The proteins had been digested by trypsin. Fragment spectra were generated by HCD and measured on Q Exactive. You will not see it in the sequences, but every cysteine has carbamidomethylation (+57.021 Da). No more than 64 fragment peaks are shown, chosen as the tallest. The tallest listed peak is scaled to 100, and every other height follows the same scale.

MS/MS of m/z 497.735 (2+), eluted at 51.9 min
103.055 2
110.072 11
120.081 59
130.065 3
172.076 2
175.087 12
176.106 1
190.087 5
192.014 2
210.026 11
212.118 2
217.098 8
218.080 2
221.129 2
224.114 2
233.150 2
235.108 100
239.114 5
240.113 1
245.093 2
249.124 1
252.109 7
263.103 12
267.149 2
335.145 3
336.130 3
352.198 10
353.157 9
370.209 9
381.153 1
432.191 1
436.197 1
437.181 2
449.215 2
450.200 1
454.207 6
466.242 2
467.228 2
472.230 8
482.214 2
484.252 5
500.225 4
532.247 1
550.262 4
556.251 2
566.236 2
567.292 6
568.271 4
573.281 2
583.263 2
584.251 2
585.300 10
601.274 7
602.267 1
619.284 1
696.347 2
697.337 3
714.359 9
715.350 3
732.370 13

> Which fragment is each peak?
110.072: imm H, 120.081: imm F, 221.129: internal FT-CO, 224.114: internal NH-CO, 233.150: y2, 235.108: a2, 239.114: internal HT, 245.093: b2-H2O, 249.124: internal FT, 252.109: internal NH, 263.103: b2, 335.145: internal TNH-H2O, 352.198: y3-H2O, 353.157: internal TNH, 370.209: y3, 432.191: b7++, 454.207: internal TNHT, 466.242: y4-H2O, 467.228: y4-NH3, 484.252: y4, 500.225: internal FTNH, 567.292: y5-H2O, 568.271: y5-NH3, 585.300: y5, 714.359: y6-H2O, 732.370: y6

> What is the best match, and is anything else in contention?
DFFTNHTL (99%)

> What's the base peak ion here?
m/z 235.108 corresponds to a2, i.e. the first 2 residues (DF), charge 1+, minus CO.